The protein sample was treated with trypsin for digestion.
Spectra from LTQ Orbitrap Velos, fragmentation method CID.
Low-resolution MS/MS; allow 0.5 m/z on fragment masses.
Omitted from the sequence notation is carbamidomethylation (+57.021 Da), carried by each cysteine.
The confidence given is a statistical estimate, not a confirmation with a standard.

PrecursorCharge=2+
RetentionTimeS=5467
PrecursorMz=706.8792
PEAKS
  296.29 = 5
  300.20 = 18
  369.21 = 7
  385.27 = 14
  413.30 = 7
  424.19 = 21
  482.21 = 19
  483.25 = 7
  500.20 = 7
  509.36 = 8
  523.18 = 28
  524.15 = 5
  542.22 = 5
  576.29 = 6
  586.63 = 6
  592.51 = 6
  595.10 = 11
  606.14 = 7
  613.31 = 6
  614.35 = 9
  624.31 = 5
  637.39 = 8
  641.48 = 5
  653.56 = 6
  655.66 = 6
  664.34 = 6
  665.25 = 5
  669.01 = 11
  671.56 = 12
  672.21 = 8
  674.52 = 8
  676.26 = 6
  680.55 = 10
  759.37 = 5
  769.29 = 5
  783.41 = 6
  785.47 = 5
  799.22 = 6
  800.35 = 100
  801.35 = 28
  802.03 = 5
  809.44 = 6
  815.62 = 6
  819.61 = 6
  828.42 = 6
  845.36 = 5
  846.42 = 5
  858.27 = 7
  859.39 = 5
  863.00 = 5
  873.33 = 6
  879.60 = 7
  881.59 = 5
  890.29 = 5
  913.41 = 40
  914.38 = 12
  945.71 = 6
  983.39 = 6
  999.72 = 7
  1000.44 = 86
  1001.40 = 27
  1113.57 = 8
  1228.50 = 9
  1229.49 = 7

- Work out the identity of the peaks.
  y3 +NER[Label:13C(6)] 424.19
y4 +V 523.18
y6 +NY 800.35
y7 +I 913.41
y8 +S 1000.44
y9 +I 1113.57
y10 +D 1228.50
b3 +LAD 300.20
b4 +I 413.30
b5 +S 500.20
b6 +I 613.31
y6-17 783.41
y8-17 983.39
b5-18 482.21
b8-17 873.33
a4 385.27
y4+i 524.15
y6+i 801.35
y7+i 914.38
y8+i 1001.40
y10+i 1229.49

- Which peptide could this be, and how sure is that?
  LADISINYVNER[Label:13C(6)]
Assignment confidence: 99%

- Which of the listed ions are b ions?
  b3, b4, b5 and b6.

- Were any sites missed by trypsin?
  Missed sites: 0.